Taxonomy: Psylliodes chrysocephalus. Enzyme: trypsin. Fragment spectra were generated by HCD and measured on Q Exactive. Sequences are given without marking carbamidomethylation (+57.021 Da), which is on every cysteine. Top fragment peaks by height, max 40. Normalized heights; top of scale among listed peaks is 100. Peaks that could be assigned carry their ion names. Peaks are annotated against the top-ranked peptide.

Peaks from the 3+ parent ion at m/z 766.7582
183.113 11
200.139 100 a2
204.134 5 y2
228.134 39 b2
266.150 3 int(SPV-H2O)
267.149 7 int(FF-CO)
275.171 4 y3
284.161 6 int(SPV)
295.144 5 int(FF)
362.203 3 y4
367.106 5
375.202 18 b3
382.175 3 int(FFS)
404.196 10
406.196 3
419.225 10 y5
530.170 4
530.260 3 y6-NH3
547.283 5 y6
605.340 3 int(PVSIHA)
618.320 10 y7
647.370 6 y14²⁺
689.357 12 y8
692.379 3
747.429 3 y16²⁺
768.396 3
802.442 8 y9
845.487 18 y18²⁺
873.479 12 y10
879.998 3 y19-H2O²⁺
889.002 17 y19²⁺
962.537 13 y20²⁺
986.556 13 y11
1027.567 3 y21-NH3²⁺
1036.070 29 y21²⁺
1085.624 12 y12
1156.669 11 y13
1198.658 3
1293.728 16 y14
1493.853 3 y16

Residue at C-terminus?
Lysine [K].

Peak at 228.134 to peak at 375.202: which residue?
For a gap of 147.068, the match is phenylalanine (F), with residue mass 147.068.

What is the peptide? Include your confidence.
* NIFFSPVSIHAVLALAAQGSAGK [very high]

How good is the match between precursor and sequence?
We calculate m/z 766.7583, so the error is -0.2 ppm.